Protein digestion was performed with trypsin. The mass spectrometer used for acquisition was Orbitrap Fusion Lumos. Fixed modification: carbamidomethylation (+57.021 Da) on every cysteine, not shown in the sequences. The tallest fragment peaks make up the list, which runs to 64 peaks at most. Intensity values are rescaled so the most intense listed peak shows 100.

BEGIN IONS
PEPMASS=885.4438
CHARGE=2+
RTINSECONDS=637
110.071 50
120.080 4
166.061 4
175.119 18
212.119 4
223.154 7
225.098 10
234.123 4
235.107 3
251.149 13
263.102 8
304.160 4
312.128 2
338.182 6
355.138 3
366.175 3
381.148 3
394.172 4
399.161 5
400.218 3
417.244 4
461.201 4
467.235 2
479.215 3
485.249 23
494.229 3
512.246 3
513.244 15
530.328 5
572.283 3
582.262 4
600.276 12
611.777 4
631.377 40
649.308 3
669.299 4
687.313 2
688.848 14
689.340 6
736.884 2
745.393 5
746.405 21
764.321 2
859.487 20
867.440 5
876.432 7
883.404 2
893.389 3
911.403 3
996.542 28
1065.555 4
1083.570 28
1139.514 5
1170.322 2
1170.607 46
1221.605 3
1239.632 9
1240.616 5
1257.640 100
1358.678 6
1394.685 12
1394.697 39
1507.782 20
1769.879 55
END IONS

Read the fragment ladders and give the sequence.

A precursor at m/z 885.4438 with charge 2+ means a neutral mass of 1768.873 Da.

Stepping through the y ions from the C-terminus, beginning from water plus a proton (19.018):
y1 175.119: +156.101 = R
y2 304.160: +129.041 = E
y3 417.244: +113.084 = L/I
y4 530.328: +113.084 = L/I
y5 631.377: +101.049 = T
y6 746.405: +115.028 = D
y7 859.487: +113.082 = L/I
y8 996.542: +137.055 = H
y9 1083.570: +87.028 = S
y10 1170.607: +87.037 = S
y11 1257.640: +87.033 = S
y12 1394.697: +137.057 = H
y13 1507.782: +113.085 = L/I
From the final y ion to the full peptide (MH+): 262.10 = a gap consistent with D + F, or M + M

For the b series, read from the N-terminus and start from a proton (1.007):
b2 263.102: +262.095 = a gap consistent with D + F, or M + M
b4 513.244: +250.142 = a gap consistent with H + L/I
b5 600.276: +87.032 = S
b6 687.313: +87.037 = S
b8 911.403: +224.090 = a gap consistent with H + S
b10 1139.514: +228.111 = a gap consistent with D + L/I, or E + V, or M + P

That gives (262.095 Da)LHSSSHLDTLLER; these steps do not settle the rest. Any L could be I.

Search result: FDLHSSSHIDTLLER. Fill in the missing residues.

262.095: FD, 262.095 by calculation
Peptide mass: 1768.874 Da (calculated).

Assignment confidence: almost certain, 99%
Marked peaks:
  110.071 immonium H
  120.080 immonium F
  175.119 y1
  223.154 int. LH-CO
  225.098 int. HS
  235.107 a2
  251.149 int. LH
  263.102 b2
  304.160 y2
  312.128 int. HSS
  338.182 int. LHS
  366.175 int. DLH
  399.161 int. HSSS
  400.218 y3-NH3
  417.244 y3
  485.249 a4
  513.244 b4
  530.328 y4
  572.283 a5
  582.262 b5-H2O
  600.276 b5
  611.777 b11-H2O 2+
  631.377 y5
  669.299 b6-H2O
  687.313 b6
  688.848 y12-H2O 2+
  689.340 y12-NH3 2+
  745.393 y13-H2O 2+
  746.405 y6
  859.487 y7
  876.432 precursor-H2O 2+
  883.404 a8
  893.389 b8-H2O
  911.403 b8
  996.542 y8
  1083.570 y9
  1139.514 b10
  1170.607 y10
  1239.632 y11-H2O
  1240.616 y11-NH3
  1257.640 y11
  1394.697 y12
  1507.782 y13
  1769.879 precursor